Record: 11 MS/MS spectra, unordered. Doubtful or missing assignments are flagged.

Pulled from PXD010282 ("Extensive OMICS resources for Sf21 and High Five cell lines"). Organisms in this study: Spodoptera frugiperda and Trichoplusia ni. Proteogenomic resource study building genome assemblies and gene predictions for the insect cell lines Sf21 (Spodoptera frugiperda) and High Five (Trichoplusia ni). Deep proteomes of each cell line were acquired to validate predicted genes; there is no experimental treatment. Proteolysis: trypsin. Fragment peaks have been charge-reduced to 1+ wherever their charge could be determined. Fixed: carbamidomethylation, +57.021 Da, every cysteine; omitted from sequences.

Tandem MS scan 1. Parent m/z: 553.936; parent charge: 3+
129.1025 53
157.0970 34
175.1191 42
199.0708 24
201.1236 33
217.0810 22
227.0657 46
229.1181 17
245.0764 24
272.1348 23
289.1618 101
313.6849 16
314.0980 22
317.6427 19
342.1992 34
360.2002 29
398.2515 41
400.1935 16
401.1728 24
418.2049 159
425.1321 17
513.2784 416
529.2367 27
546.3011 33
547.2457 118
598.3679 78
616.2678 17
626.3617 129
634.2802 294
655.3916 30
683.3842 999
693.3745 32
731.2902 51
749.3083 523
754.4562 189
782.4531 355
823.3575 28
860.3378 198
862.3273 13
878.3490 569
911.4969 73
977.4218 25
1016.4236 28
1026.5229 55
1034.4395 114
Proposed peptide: RLQDIGVEN(deam)SEENR
Confidence: 99%
Molecular formula: C66H110N22O28
Measured neutral mass: 1658.786 Da
Fragment matches:
b6 683.3842
y7 878.3490
y6 749.3083
b4 513.2784
b7 782.4531
y5 634.2802
y7-H2O 860.3378
a7 754.4562
y3 418.2049
b5 626.3617
y4 547.2457
y9 1034.4395
y2 289.1618
a5 598.3679
b8 911.4969
b9 1026.5229
int GV-CO 129.1025
y6-H2O 731.2902
int EN(deam)-H2O 227.0657
y1 175.1191
b3 398.2515
b6++ 342.1992
int GV 157.0970
int DI-CO 201.1236
a6 655.3916
y9-H2O 1016.4236
y4-H2O 529.2367
y8 977.4218
int EN(deam) 245.0764
int SE-H2O 199.0708
y2-NH3 272.1348
int SE 217.0810
y5++ 317.6427
int DI 229.1181
y5-H2O 616.2678
y3-H2O 400.1935
b5++ 313.6849

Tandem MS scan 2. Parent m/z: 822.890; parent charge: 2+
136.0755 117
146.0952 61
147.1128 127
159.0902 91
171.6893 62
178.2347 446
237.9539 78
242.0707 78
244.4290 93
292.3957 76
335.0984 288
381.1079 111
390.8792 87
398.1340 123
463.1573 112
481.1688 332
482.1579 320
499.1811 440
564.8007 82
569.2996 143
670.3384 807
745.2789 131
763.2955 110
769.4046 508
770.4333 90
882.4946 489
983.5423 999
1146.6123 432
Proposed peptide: QDGD(-h2o)TYTLVTSSTFK
Confidence: 35%
Not ruled out: QD(-h2o)GDTYTLVTSSTFK - 35%; QDGDT(-h2o)YTLVTSSTFK - 15%
Positional isomers that this scan does not fully resolve.
Measured neutral mass: 1643.765 Da
Fragment matches, assuming the first:
y9 983.5423
y6 670.3384
y7 769.4046
y8 882.4946
b5 499.1811
y10 1146.6123
b5-H2O 481.1688
b5-NH3 482.1579
y5 569.2996
b7-H2O 745.2789
y1 147.1128
b4 398.1340
imm(Y) 136.0755
b4-NH3 381.1079
b7 763.2955
y10-H2O++ 564.8007

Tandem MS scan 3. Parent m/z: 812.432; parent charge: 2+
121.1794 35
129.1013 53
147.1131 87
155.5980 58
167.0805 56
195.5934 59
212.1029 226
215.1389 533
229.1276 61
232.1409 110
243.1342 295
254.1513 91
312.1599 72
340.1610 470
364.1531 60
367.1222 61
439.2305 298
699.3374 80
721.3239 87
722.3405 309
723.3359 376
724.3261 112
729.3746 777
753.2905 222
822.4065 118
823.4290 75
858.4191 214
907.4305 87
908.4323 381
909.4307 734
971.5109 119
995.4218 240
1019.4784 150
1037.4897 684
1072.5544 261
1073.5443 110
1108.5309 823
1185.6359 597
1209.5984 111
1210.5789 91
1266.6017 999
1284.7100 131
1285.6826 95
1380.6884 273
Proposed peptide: PNQVLTIEPQN(deam)ELK
Confidence: 80%
Not ruled out: PNQVLTIEPQ(deam)NELK - 15%
Positional isomers that this scan does not fully resolve.
Measured neutral mass: 1622.849 Da
Fragment matches, assuming the first:
y6 729.3746
y10 1185.6359
b3 340.1610
b4 439.2305
y9 1072.5544
b2 212.1029
y7 858.4191
y11 1284.7100
y8 971.5109
y1 147.1131
y1-H2O 129.1013

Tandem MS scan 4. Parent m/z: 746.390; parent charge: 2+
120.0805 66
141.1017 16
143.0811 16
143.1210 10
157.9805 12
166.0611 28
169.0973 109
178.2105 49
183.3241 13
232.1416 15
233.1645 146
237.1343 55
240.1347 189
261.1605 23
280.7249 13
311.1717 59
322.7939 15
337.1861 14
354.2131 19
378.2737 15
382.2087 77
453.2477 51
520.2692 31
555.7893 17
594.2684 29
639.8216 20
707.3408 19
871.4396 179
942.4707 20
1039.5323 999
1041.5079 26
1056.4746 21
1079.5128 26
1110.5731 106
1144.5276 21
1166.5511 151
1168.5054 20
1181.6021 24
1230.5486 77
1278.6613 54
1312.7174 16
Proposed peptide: AAAPAAPAPTAAW(ox)GPR
Confidence: 30%
Not ruled out: other - 70%
Measured neutral mass: 1490.765 Da
Fragment matches:
y10 1039.5323
int AAP 240.1347
y8 871.4396
int AP 169.0973
y11 1110.5731
b5 382.2087
b4 311.1717
y13 1278.6613
b6 453.2477
y10++ 520.2692
y12 1181.6021
y13++ 639.8216
y9 942.4707
a5 354.2131
y11++ 555.7893
int AP-CO 141.1017
b2 143.0811
int PAAP 337.1861

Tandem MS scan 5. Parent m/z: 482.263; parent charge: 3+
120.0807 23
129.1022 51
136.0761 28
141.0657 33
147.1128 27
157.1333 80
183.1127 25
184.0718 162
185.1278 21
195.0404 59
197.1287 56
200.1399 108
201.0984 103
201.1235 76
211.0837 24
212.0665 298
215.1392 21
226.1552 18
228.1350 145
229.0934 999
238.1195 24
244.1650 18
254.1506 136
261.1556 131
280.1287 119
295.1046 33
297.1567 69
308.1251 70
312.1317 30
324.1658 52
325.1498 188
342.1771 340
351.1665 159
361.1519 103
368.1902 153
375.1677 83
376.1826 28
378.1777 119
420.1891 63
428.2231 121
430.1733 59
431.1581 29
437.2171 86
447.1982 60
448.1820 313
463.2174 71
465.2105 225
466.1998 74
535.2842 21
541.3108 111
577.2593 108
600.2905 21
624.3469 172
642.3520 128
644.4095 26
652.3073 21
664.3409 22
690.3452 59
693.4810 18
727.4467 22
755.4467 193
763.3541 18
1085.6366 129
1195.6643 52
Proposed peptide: RGDVLTLLNSN(deam)NK
Confidence: 95%
Molecular formula: C60H105N19O22
Measured neutral mass: 1443.767 Da
Fragment matches:
b7 755.4467
b6-H2O 624.3469
y2 261.1556
b6 642.3520
b4 428.2231
y5-H2O++ 280.1287
b5 541.3108
y5 577.2593
y4 463.2174
y6 690.3452
y1-H2O 129.1022
b3-NH3 312.1317
y3 376.1826
y1 147.1128
a7 727.4467

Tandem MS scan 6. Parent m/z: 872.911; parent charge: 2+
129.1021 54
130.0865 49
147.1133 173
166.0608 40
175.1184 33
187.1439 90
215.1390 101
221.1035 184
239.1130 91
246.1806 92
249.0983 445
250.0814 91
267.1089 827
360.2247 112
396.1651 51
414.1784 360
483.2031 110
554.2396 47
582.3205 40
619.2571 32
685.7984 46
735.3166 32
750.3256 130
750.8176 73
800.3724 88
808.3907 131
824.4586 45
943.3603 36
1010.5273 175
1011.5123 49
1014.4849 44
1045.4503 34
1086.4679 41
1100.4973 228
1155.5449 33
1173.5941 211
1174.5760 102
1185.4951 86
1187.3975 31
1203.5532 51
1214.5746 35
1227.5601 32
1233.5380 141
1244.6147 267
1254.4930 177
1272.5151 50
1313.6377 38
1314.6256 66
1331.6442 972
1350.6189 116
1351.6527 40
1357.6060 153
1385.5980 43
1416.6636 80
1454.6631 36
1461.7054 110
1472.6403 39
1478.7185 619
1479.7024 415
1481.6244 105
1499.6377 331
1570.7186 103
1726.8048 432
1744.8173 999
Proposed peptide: EHFSAYGEIESINVK plus a sodium ion in place of a proton (+21.982 Da), site not determined
Confidence: 90%
Measured neutral mass: 1743.807 Da
Fragment matches:
precursor 1744.8173
y12 1331.6442
b2 267.1089
y13 1478.7185
b2-H2O 249.0983
b3 414.1784
b13 1499.6377
y11 1244.6147
b11-H2O 1254.4930
y9 1010.5273
y1 147.1133
a12 1357.6060
y14++ 808.3907
b13++ 750.3256
y3 360.2247
b4-H2O 483.2031
y13-NH3 1461.7054
b13-H2O 1481.6244
y2 246.1806
a2 239.1130
b10 1185.4951
y12-NH3 1314.6256
y1-H2O 129.1021
b3-H2O 396.1651
b11 1272.5151
y1-NH3 130.0865
b5-H2O 554.2396
y7 824.4586
b12 1385.5980
y12-H2O 1313.6377
b6 735.3166

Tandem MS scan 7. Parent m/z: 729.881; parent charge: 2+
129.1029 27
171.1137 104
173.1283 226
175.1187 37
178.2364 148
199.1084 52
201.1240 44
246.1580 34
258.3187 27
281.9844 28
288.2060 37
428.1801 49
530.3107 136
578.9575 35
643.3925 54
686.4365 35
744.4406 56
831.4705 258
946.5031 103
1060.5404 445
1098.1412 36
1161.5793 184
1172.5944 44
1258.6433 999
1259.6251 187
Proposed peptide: TVPTNN(deam)STIGQVAR
Confidence: 98%
Molecular formula: C60H103N19O23
Measured neutral mass: 1457.747 Da
Fragment matches:
y12 1258.6433
y10 1060.5404
y8 831.4705
a2 173.1283
y11 1161.5793
y5 530.3107
int IG 171.1137
y9 946.5031
y7 744.4406
y6 643.3925
int PT 199.1084
int PTNN(deam) 428.1801
b2 201.1240
y1 175.1187
y2 246.1580

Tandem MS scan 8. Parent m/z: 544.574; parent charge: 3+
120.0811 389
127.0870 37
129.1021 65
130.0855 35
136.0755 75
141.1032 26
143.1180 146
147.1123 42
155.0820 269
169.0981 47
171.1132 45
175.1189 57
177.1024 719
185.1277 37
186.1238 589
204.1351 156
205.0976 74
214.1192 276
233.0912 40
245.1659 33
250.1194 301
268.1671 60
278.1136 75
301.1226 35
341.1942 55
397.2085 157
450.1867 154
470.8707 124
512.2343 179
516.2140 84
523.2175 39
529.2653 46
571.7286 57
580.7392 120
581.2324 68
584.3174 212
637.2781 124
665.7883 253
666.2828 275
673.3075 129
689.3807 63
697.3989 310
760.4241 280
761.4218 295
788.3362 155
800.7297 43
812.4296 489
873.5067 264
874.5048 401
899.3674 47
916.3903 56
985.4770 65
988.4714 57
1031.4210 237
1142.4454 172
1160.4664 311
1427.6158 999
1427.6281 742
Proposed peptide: GFPGIEDQDNW(diox)HGK
Confidence: 90%
Molecular formula: C71H98N20O25
Measured neutral mass: 1630.700 Da
Fragment matches:
y12 1427.6158
a2 177.1024
y2-H2O 186.1238
imm(F) 120.0811
y9 1160.4664
int PG 155.0820
y11++ 665.7883
y8 1031.4210
int PGIED 512.2343
y9-H2O 1142.4454
int PGIE 397.2085
y2 204.1351
y6 788.3362
y7-NH3++ 450.1867
int GI-CO 143.1180
y5 673.3075
y10++ 637.2781
y9++ 580.7392
y8++ 516.2140
b2 205.0976
y1-H2O 129.1021
int PGI 268.1671
y9-H2O++ 571.7286
y7 916.3903
y3 341.1942
y7-NH3 899.3674
int GI 171.1132
y1 147.1123
int PG-CO 127.0870
y1-NH3 130.0855

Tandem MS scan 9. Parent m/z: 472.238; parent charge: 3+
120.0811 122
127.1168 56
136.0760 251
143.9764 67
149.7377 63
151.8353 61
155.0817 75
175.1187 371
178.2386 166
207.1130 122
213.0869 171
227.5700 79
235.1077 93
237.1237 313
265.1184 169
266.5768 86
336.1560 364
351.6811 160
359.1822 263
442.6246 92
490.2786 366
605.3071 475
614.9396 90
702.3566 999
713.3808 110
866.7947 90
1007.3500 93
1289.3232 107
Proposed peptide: TYAYLTPDLW(ox)R
Confidence: 75%
Not ruled out: other - 25%
Measured neutral mass: 1413.692 Da
Fragment matches:
y5 702.3566
y4 605.3071
y1 175.1187
y3 490.2786
b3 336.1560
a2 237.1237
y2-H2O 359.1822
imm(Y) 136.0760
int PD 213.0869
b2 265.1184
y5++ 351.6811
int YA-CO 207.1130
int YA 235.1077

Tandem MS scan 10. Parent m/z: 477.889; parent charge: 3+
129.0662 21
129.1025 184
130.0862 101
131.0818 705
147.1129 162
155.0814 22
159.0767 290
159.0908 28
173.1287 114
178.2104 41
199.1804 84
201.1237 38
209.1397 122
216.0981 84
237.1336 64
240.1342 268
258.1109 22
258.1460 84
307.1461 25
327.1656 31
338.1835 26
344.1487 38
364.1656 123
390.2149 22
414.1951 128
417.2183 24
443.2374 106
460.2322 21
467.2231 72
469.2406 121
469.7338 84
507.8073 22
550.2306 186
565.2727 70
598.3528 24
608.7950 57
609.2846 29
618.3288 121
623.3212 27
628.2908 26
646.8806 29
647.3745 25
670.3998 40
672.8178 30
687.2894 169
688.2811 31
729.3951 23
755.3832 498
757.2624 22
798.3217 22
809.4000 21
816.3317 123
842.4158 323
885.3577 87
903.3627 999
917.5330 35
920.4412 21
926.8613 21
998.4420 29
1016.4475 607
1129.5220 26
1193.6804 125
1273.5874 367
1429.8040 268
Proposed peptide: SAGSLISEHAN(deam)GCK
Confidence: 98%
Molecular formula: C57H94N18O23S
Measured neutral mass: 1430.645 Da
Fragment matches:
y8 903.3627
a2 131.0818
y9 1016.4475
y12 1273.5874
b2 159.0767
int GSL-H2O 240.1342
y5 550.2306
y1-H2O 129.1025
y6 687.2894
y1 147.1129
y3 364.1656
y7 816.3317
int SL-CO 173.1287
y1-NH3 130.0862
y8-H2O 885.3577
int GSL 258.1460
b3 216.0981
int ISEH 467.2231
y10++ 565.2727
int SL 201.1237
y6++ 344.1487
y13++ 672.8178
y9-H2O 998.4420
y12-H2O++ 628.2908
y2 307.1461
y7-H2O 798.3217
int AG 129.0662

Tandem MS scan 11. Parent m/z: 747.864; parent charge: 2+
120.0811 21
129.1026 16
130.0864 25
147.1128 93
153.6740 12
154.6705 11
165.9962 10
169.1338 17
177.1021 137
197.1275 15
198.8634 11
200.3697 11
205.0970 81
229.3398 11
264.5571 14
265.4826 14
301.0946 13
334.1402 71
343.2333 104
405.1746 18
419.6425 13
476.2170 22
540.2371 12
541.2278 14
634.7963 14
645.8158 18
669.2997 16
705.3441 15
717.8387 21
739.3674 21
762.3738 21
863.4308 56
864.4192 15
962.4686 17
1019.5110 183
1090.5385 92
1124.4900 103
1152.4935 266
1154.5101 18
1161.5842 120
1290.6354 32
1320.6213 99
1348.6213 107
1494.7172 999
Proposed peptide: GFEAAGVTGPGGEPVK and a sodium ion in place of a proton (+21.982 Da), position not fixed by the fragments
Confidence: 90%
Measured neutral mass: 1493.713 Da
Fragment matches:
precursor 1494.7172
b13 1152.4935
y11 1019.5110
a2 177.1021
y13 1161.5842
b15 1348.6213
y3 343.2333
a13 1124.4900
a15 1320.6213
y1 147.1128
y12 1090.5385
b2 205.0970
b3 334.1402
y9 863.4308
y14 1290.6354
y1-NH3 130.0864
b5 476.2170
imm(F) 120.0811
y8 762.3738
y14++ 645.8158
b4 405.1746
int PV-CO 169.1338
y1-H2O 129.1026
int PV 197.1275
y7 705.3441